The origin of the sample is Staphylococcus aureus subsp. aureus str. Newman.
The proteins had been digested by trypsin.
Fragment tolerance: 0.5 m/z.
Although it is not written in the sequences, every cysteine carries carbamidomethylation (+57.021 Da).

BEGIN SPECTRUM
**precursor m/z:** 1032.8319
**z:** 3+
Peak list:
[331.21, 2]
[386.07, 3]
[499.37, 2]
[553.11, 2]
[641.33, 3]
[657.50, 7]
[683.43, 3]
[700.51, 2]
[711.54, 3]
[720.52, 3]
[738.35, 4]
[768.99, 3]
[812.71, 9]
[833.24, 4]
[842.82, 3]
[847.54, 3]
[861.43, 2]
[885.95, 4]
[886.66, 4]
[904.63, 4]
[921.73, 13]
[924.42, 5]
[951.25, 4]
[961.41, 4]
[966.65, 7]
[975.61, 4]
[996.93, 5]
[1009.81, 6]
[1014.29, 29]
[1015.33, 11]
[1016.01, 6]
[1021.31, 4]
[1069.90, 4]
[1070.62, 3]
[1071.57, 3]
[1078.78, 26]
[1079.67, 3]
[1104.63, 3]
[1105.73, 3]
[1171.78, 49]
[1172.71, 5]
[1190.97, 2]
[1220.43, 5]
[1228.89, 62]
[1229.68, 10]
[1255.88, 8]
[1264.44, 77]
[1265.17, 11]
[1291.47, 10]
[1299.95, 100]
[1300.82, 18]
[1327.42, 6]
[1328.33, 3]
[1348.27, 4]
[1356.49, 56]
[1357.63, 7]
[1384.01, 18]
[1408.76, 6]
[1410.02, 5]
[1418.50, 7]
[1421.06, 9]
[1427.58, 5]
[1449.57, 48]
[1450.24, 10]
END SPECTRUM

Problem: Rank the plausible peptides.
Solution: AQGEIAANWEGQAFSRFEEQFQQLSPK (near certain)

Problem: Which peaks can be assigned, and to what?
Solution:
y3 331.21
y6 700.51
y7 847.54
y8 975.61
y9 1104.63
y12++ 768.99
y13++ 812.71
y14++ 885.95
y15++ 921.73
y17++ 1014.29
y18++ 1078.78
y19++ 1171.78
y20++ 1228.89
y21++ 1264.44
y22++ 1299.95
y23++ 1356.49
y24++ 1421.06
y25++ 1449.57
b4 386.07
b5 499.37
b7 641.33
b10 1070.62
b18++ 996.93
b24++ 1384.01
y6-NH3 683.43
b8-NH3 738.35
b9-NH3 924.42

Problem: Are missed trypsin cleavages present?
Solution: 1 missed, following R16.

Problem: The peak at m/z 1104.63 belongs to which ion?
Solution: m/z: 1104.63 | Ion: y9 | Description: the last 9 residues (EQFQQLSPK), charge 1+

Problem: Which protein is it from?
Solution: Type VII secretion system extracellular protein A (esxA, P0C046), residues 35 to 61.

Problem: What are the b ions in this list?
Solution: b4, b5, b7, b10, b18 and b24.